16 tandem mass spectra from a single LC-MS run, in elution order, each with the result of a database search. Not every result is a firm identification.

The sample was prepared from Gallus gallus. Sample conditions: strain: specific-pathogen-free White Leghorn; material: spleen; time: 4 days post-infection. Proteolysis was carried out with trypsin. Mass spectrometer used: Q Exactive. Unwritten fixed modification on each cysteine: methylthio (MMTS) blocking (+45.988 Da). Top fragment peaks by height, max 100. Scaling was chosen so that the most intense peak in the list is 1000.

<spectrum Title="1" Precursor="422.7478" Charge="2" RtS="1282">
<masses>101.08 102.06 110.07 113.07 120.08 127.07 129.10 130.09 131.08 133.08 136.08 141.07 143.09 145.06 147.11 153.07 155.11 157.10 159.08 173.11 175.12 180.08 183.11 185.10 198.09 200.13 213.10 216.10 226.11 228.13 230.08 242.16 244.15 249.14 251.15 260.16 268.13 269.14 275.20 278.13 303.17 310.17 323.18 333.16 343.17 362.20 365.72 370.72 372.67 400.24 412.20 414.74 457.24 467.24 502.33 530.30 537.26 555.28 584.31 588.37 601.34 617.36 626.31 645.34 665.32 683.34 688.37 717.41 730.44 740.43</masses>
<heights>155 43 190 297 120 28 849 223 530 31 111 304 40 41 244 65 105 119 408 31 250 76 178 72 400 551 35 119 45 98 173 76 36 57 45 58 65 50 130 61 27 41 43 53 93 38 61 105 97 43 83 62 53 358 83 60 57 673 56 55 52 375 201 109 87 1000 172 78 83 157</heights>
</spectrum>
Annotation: y1 147.11; y4 502.33; y5 617.36; y6 730.44; y6^2+ 365.72; b2 228.13; b3 343.17; y1-NH3 130.09
Shortlist:
1. NLDNIKK	0.30

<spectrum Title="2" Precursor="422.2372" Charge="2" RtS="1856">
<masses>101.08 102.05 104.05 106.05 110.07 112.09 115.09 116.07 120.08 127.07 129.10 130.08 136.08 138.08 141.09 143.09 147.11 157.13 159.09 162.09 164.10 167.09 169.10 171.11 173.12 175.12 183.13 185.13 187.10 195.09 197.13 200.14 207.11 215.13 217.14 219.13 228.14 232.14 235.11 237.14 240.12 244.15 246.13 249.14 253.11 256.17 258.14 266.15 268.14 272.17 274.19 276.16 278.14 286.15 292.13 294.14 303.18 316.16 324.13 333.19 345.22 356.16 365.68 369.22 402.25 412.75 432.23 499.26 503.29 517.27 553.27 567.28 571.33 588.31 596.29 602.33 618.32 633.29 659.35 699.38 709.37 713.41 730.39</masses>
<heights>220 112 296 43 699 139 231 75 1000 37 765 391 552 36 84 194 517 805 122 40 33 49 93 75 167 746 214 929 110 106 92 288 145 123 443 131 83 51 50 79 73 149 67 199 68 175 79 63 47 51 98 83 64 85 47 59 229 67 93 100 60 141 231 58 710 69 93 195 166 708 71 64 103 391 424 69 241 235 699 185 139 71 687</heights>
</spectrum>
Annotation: y1 175.12; y2 303.18; y3 402.25; y4^2+ 266.15; y5 659.35; y6 730.39; b2 185.13; y2-NH3 286.15; imm. R-NH3 112.09
Shortlist:
1. IAQEVQR	0.95
PTMs: none; Calculated mass: 842.4610 Da; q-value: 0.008

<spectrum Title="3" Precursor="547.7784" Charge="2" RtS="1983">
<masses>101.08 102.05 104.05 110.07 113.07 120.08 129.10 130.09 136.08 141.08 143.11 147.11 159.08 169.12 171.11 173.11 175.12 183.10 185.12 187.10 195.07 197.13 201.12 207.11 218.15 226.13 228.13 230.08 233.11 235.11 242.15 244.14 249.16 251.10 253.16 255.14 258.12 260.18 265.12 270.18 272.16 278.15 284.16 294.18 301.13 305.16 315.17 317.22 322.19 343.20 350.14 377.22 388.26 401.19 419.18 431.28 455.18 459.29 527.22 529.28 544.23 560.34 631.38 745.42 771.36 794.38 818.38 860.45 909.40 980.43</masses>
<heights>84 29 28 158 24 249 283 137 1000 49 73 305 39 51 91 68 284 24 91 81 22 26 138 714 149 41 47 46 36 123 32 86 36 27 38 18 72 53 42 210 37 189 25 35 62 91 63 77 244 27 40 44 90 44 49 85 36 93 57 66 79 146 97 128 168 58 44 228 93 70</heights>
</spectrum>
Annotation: nothing assigned
Shortlist: no reliable match

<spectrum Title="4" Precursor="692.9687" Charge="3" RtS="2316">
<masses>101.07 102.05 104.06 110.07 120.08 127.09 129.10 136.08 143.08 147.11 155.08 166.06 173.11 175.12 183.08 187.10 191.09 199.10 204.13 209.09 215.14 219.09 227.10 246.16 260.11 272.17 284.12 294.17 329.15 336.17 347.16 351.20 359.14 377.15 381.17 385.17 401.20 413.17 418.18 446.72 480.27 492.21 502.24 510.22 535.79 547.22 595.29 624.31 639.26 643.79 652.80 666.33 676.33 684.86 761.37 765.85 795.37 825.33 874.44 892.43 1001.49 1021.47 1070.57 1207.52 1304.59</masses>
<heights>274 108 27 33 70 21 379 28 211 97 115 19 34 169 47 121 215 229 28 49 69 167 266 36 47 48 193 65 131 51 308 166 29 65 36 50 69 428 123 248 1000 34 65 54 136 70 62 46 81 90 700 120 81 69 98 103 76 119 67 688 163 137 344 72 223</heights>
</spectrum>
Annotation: nothing assigned
Shortlist: no reliable match

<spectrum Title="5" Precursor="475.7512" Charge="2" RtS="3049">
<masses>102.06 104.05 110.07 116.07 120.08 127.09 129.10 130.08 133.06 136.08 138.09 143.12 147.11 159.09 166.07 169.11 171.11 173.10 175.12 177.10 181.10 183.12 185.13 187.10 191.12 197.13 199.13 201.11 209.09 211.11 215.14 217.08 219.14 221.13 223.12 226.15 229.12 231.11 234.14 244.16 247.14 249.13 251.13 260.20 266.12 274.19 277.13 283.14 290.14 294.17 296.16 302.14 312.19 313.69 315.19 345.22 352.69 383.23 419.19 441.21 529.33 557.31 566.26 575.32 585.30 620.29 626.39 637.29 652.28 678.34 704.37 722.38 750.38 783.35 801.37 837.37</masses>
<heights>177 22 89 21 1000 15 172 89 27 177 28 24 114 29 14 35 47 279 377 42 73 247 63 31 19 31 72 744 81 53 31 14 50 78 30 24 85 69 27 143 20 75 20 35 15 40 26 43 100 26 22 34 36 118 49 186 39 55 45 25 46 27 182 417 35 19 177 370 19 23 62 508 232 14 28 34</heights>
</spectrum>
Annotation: y1 175.12; y2 274.19; y3 345.22; y5 575.32; y6 722.38; b2 229.12; y5-H2O 557.31; y6-H2O 704.37; y6-H2O^2+ 352.69; a1 102.06; internal-TEA 302.14; imm. F 120.08
Shortlist:
1. EVFTEAVR	0.75

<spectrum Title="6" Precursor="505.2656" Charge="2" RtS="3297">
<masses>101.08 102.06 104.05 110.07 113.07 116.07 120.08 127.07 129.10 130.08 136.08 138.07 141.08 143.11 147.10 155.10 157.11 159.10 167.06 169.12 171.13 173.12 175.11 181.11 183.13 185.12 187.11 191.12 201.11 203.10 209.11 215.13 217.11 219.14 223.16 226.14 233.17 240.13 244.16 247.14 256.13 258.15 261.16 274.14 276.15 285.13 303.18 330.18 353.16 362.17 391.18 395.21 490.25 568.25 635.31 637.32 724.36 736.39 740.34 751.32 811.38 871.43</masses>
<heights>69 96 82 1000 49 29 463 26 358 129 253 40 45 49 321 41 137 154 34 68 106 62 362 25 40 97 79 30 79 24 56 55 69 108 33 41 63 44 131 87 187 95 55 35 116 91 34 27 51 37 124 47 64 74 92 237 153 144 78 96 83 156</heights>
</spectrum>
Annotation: y3 391.18; y4 490.25; y5 637.32; y6 736.39; b3 274.14; y2-H2O 258.15; b3-H2O 256.13; imm. E 102.06; imm. F 120.08
Shortlist:
1. SSVVFVDEK	0.65

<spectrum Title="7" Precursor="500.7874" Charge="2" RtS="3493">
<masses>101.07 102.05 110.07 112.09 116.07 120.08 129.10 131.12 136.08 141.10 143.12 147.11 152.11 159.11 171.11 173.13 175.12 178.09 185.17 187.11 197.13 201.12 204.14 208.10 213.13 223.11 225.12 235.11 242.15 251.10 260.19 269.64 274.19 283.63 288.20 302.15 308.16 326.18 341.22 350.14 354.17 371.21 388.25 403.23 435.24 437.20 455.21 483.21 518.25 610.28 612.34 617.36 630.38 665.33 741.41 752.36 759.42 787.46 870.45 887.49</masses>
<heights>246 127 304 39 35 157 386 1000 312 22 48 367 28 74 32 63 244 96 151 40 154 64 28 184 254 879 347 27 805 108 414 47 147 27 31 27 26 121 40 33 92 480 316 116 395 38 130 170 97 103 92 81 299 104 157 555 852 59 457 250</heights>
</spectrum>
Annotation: y3 388.25; y5 630.38; y6 759.42; y7 887.49; b2 242.15; y6-H2O 741.41; y6-H2O^2+ 371.21; y7-NH3 870.45; y7-H2O^2+ 435.24; b2-NH3 225.12; b3-NH3 354.17; b4-NH3 483.21; imm. Q 101.07
Shortlist:
1. LQEEIQLK	0.90
PTMs: none; Calculated mass: 999.5601 Da; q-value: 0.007
Probably mixed in: SYSFDEVR, 2+, precursor 501.73. Ions: y1 175.12; b2 251.10; y2 274.19; y3 403.23; y4 518.25; y5 665.33; y6 752.36

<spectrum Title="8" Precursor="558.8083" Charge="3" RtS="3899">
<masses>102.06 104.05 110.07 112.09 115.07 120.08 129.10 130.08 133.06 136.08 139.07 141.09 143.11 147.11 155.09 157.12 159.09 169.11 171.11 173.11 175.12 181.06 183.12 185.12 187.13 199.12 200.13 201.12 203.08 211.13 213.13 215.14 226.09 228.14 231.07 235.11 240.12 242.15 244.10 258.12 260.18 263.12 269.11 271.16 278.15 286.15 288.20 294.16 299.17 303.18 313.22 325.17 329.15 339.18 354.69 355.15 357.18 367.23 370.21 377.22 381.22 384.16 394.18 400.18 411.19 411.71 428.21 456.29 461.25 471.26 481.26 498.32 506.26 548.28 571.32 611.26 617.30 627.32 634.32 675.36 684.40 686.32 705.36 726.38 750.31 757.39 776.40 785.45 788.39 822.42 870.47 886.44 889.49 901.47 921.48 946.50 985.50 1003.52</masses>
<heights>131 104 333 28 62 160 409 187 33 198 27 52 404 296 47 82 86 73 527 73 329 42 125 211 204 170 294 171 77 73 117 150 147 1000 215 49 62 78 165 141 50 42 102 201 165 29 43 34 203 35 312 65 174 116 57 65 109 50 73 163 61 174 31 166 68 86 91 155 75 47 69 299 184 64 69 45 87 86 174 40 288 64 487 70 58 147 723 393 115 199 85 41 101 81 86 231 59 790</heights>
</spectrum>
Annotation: nothing assigned
Shortlist: no peptide assigned

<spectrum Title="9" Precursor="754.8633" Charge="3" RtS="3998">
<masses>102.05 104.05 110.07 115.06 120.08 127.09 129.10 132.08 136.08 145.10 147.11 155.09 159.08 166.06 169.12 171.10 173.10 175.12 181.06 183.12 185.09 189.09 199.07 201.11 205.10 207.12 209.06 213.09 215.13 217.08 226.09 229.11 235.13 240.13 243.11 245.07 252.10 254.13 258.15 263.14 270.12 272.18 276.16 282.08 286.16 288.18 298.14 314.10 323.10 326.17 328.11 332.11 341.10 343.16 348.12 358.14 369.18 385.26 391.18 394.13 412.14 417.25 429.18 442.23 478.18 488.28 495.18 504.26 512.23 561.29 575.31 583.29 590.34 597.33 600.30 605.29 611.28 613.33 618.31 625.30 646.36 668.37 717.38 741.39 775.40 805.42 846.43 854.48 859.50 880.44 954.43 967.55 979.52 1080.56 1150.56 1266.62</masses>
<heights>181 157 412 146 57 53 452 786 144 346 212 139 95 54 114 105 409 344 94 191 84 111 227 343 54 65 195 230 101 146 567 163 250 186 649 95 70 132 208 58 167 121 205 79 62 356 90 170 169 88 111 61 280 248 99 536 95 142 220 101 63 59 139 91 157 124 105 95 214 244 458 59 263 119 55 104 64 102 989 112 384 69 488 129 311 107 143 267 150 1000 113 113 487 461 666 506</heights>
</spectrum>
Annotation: nothing assigned
Shortlist: unidentified
Part of the spectrum fits: NQDATVYVGGLDEK, 2+, precursor 754.86. Ions: y1 147.11; b2 243.11; y2 276.16; b3 358.14; y3 391.18; y4 504.26; y5 561.29; y6 618.31; y7 717.38; y8 880.44; y9 979.52; y10 1080.56; y12 1266.62

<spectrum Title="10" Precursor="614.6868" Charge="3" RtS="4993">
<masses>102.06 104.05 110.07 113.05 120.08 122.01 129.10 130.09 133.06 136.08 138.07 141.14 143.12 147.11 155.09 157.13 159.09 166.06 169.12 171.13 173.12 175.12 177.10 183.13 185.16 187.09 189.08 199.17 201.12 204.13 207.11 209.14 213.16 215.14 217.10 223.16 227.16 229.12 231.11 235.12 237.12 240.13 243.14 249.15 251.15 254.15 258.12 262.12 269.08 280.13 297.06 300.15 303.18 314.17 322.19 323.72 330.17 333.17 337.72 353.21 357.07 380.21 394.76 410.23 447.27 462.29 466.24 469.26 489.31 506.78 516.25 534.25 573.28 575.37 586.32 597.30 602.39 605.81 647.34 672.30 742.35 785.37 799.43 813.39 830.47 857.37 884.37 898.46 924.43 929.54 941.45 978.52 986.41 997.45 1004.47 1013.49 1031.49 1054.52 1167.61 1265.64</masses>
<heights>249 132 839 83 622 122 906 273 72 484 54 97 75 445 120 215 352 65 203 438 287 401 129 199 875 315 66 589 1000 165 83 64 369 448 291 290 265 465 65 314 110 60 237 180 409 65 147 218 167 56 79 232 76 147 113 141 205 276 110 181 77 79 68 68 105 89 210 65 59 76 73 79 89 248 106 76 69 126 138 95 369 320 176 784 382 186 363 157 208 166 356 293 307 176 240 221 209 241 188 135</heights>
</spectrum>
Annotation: nothing assigned
Shortlist: unassigned

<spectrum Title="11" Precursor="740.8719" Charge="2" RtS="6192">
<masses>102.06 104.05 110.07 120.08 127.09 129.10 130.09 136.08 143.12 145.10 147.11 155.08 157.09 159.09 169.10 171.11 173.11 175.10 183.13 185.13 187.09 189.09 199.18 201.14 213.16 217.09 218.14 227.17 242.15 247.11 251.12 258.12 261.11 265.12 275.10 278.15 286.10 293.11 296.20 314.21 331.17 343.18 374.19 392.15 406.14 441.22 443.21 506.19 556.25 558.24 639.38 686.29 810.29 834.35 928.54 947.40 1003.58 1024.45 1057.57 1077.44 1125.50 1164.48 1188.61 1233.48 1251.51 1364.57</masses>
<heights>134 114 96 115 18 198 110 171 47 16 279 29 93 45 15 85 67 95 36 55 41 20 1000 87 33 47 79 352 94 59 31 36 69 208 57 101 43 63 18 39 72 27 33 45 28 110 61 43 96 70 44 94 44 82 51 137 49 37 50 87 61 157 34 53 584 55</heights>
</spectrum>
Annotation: y8 928.54; y9 1057.57; y10 1188.61; b2 293.11; y1-NH3 130.09; y3-NH3 314.21; b2-H2O 275.10; b3-H2O 406.14; a1 102.06; a2 265.12; imm. M 104.05; imm. Y 136.08
Shortlist:
1. EYMEENLQLLAK	0.45

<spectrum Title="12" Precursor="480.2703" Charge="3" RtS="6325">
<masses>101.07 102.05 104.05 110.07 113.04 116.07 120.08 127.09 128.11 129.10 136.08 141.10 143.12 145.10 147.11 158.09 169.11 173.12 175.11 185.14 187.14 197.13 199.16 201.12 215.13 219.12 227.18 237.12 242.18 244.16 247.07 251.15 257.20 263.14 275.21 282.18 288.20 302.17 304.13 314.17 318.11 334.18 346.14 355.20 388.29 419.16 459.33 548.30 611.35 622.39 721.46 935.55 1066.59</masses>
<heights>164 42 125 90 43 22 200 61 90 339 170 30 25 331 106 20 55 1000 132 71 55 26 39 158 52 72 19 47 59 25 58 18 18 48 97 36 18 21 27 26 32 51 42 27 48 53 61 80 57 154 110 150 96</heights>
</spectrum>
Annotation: nothing assigned
Shortlist: no reliable match

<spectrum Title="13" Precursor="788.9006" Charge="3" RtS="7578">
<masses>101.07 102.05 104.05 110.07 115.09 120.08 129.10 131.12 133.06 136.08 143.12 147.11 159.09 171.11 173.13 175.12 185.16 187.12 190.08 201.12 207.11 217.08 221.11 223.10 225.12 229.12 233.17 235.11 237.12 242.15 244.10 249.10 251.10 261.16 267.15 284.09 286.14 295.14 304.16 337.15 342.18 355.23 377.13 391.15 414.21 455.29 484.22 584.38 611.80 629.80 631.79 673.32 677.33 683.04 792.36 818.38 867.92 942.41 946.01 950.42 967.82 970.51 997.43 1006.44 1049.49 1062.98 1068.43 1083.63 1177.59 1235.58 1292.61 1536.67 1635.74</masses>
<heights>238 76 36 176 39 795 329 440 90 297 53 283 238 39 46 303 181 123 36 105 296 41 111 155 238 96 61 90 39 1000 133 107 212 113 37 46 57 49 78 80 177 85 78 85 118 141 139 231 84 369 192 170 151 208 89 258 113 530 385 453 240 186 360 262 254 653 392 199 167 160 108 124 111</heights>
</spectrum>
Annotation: nothing assigned
Shortlist: unidentified
Part of the spectrum fits: LQIQCVVEDDKVGTDMLEER, 3+, precursor 789.37. Ions: y1 175.12; b2 242.15; y2 304.16; b3 355.23; y5 677.33; y6 792.36; y8 950.42; y9 1049.49; y10 1177.59; y11 1292.61; y14 1635.74

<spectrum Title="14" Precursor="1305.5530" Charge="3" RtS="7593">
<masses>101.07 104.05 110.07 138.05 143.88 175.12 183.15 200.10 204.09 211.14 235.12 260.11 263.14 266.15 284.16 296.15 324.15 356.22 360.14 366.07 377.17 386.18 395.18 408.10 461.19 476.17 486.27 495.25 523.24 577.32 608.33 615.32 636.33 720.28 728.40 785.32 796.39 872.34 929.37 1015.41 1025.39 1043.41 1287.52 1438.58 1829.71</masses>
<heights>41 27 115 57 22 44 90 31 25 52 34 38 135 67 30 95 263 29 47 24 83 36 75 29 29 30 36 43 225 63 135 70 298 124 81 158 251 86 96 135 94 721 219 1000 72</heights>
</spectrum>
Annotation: nothing assigned
Shortlist: no peptide assigned

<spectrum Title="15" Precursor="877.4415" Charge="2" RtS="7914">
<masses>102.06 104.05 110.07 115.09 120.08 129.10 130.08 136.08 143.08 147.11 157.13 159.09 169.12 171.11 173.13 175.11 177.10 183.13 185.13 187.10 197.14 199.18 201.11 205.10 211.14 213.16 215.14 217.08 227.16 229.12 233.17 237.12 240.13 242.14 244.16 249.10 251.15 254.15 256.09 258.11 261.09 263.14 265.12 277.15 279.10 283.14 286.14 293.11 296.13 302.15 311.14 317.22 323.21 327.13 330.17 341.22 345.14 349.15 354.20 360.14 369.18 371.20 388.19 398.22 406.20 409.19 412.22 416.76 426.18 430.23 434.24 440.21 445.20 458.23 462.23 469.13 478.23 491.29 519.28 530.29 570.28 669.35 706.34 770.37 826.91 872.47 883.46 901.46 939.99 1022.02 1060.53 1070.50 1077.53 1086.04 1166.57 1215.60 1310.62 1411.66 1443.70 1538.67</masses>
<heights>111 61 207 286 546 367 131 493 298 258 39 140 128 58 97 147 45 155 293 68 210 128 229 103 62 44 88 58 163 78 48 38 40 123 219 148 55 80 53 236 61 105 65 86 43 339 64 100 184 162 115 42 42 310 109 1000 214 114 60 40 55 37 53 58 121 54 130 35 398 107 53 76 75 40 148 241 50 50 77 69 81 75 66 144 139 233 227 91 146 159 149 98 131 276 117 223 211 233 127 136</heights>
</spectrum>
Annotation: nothing assigned
Shortlist: none found

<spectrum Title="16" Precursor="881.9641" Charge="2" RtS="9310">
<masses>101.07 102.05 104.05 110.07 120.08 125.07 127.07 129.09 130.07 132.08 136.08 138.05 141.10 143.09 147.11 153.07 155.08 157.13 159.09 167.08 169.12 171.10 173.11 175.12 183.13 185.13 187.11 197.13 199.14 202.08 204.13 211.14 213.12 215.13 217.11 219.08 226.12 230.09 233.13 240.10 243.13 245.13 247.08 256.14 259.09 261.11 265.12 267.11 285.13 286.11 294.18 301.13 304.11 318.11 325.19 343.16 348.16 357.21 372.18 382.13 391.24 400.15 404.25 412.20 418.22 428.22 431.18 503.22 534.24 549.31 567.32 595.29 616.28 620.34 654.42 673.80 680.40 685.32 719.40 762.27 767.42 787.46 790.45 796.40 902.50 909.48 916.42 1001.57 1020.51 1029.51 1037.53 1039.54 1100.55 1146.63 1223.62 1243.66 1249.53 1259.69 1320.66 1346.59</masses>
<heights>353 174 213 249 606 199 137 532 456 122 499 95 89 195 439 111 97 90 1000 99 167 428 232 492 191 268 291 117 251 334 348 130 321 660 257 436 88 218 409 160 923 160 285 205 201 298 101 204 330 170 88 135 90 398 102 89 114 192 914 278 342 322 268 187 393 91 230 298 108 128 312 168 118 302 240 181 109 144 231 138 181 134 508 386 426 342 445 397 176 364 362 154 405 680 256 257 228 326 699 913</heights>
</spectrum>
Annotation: y1 147.11; y5 549.31; y6 620.34; y8 790.45; y11 1146.63; y12 1259.69; b2 243.13; b3 372.18; b4 503.22; imm. M 104.05
Shortlist:
1. LEEMINELAVAMTAVK picked at isotope +1	0.90
PTMs: none; Calculated mass: 1760.9052 Da